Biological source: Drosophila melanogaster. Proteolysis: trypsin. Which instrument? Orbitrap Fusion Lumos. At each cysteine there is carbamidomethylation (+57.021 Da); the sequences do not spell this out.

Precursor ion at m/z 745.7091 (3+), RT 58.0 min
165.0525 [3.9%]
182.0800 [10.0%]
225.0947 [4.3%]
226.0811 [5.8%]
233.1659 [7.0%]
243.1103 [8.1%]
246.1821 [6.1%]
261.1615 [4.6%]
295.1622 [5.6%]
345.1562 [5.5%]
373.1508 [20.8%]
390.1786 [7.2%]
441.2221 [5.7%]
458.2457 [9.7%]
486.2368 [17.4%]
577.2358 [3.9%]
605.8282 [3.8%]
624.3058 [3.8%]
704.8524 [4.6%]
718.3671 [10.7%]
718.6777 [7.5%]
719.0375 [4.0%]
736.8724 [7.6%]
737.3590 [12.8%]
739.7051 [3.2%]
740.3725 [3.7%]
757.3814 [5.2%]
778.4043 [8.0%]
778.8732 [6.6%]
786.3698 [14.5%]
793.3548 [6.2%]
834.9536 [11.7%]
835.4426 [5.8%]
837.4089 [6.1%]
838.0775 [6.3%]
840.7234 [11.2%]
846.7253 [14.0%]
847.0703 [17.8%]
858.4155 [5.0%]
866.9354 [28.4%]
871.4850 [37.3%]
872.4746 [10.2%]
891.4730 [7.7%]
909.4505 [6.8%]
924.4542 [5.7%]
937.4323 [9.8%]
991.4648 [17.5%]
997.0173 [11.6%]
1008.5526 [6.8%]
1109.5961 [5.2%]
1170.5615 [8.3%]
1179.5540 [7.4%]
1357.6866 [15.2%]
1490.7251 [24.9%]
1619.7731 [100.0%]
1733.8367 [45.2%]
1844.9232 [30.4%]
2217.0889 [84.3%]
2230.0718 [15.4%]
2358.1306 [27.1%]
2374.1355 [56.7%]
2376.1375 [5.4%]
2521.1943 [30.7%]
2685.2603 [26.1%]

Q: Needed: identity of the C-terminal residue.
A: Lysine, written K.

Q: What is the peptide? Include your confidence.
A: QNFLLFDM(ox)TTHPLSDNVVK 99%

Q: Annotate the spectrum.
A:
- 1619.7731: y14
- 871.4850: y8
- 866.9354: y15++
- 373.1508: b3-NH3
- 486.2368: b4-NH3
- 1357.6866: y12
- 997.0173: y17++
- 937.4323: b16-NH3++
- 243.1103: b2
- 390.1786: b3
- 1008.5526: y9
- 778.8732: b13-H2O++
- 246.1821: y2
- 226.0811: b2-NH3
- 1109.5961: y10
- 858.4155: y15-NH3++
- 225.0947: b2-H2O
- 605.8282: y11++
- 739.7051: prec-H2O+++